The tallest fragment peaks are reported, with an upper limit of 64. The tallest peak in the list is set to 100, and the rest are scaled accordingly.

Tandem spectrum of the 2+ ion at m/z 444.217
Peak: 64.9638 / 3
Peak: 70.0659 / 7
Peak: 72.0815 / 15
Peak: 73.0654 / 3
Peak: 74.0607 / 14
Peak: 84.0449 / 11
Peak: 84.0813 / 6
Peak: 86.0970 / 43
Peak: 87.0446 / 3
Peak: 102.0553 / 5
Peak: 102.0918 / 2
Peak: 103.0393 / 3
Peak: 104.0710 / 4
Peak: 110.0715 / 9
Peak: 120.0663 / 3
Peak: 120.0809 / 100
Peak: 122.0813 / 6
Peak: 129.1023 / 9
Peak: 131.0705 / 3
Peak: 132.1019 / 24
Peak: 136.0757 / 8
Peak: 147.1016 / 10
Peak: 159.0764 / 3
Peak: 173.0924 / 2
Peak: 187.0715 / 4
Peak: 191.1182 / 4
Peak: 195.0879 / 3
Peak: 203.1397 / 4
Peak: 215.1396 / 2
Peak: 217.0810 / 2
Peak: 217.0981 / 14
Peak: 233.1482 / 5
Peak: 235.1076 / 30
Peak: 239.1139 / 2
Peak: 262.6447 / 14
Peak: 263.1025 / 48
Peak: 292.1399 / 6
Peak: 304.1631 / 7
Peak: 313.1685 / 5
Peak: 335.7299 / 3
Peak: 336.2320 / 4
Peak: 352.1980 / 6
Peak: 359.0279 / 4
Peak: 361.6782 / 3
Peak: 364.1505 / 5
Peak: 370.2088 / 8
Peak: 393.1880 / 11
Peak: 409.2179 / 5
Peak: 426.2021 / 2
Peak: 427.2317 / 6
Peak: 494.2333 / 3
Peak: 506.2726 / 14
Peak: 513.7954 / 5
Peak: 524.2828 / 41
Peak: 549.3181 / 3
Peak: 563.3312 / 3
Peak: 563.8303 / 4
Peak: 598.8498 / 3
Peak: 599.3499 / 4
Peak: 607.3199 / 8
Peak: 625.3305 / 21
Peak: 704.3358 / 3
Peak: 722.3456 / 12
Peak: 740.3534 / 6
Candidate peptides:
  FDTPGHTL [99%]
Matched intensity: 74%
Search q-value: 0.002
Fragment matches: 132.1019 is y1 +L, 233.1482 is y2 +T, 370.2088 is y3 +H, 427.2317 is y4 +G, 524.2828 is y5 +P, 262.6447 is y5++, 625.3305 is y6 +T, 313.1685 is y6++, 740.3534 is y7 +D, 263.1025 is b2 +FD, 364.1505 is b3 +T, 215.1396 is y2-H2O, 352.1980 is y3-H2O, 409.2179 is y4-H2O, 506.2726 is y5-H2O, 607.3199 is y6-H2O, 304.1631 is y6-H2O++, 722.3456 is y7-H2O, 361.6782 is y7-H2O++, 235.1076 is a2, 195.0879 is internal-GH, 217.0810 is internal-DT, 239.1139 is internal-HT, 292.1399 is internal-PGH, 393.1880 is internal-TPGH, 70.0659 is imm P, 74.0607 is imm T, 86.0970 is imm L/I, 110.0715 is imm H, 120.0809 is imm F

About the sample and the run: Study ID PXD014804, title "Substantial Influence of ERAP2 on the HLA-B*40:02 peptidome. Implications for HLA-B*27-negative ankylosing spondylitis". The material is from Homo sapiens. Sample conditions: strain: HMy2.C1R transfected with HLA-B*40:02; material: B lymphoblastoid cells; extract: HLA class I-bound peptides (W6/32 immunoaffinity, acid elution). Proteolytic digestion was not part of the sample preparation. Mass spectrometer: Q Exactive. Fragmentation method: HCD.